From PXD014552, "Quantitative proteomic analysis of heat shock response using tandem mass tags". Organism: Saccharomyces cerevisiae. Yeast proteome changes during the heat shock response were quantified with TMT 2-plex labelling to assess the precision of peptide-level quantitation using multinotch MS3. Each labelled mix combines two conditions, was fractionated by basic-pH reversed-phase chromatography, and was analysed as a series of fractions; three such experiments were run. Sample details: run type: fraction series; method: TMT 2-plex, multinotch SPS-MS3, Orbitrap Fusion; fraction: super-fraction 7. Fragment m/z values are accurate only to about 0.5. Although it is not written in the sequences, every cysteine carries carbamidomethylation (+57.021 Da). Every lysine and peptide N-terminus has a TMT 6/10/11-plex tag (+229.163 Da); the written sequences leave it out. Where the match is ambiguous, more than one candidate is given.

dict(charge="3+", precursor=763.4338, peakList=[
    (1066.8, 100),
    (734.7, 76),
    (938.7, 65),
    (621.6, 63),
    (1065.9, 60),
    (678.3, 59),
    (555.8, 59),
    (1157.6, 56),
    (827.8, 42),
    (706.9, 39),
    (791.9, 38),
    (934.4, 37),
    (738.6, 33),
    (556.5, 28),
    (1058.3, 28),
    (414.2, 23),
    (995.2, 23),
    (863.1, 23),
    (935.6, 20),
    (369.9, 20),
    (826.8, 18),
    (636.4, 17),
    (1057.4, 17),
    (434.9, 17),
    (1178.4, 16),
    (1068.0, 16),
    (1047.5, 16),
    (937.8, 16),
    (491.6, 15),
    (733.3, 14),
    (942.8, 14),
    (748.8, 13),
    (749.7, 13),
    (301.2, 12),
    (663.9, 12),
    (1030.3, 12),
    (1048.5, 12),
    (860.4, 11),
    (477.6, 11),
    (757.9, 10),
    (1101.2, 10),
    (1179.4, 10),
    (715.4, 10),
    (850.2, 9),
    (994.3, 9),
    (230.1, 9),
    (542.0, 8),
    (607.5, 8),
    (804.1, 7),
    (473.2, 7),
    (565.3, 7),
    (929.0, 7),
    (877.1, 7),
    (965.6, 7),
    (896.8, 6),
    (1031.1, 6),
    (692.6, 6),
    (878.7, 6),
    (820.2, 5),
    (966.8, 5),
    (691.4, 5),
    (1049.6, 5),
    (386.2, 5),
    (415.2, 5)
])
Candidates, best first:
- ALPKLEMLGGLAACTER | 0.99
PTMs: only the fixed ones
Formula: C94[13C]8H176N24[15N]2O28S2
Monoisotopic mass: 2287.2798 Da
Mass error: -0.1 ppm
Source protein: Cytosolic neutral trehalase (NTH1, P32356)
Location: 594-610
Annotation: b1 301.2, a2 386.2, b2 414.2, b2 M+1 415.2, b4 2+ 434.9, b5 2+ 491.6, b6 2+ 555.8, y4 565.3, b7 2+ 621.6, b8 2+ 678.3, b10 2+ 734.7, b11 2+ 791.9, y7 820.2, b12 2+ 826.8, y15-H2O 2+ 929.0, y9 934.4, y15 2+ 937.8, b14 2+ 942.8, y16 2+ 994.3, y10 1047.5, y10 M+1 1048.5, b16 2+ 1057.4, y11 1178.4, y11 M+1 1179.4